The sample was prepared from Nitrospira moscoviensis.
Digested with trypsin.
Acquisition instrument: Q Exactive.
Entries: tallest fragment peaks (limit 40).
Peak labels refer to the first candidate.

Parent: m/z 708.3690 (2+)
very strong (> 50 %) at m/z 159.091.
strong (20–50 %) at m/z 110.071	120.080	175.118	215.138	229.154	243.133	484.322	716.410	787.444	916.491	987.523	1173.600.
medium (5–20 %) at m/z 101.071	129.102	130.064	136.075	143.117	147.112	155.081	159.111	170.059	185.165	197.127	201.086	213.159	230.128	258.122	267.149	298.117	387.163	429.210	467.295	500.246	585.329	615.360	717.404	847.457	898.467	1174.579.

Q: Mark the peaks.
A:
159.091,immonium W
175.118,y1
185.165,internal VL-CO
197.127,internal PV
201.086,internal AE
213.159,internal VL
215.138,a2
230.128,internal WA-CO
243.133,b2
258.122,internal WA
387.163,internal EWA
429.210,b3
467.295,y4-NH3
484.322,y4
500.246,b4
615.360,y5
716.410,y6
787.444,y7
898.467,y8-H2O
916.491,y8
987.523,y9
1173.600,y10

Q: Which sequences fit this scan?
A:
  IEWAEATMPVLR: 0.99

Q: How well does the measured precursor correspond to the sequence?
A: theoretical_mz=708.3712; error=-3.1 ppm.

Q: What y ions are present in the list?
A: y1, y4, y5, y6, y7, y8, y9 and y10.

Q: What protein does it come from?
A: Adenosylhomocysteinase (ahcY, A0A0K2G8F8), residues 18 to 29.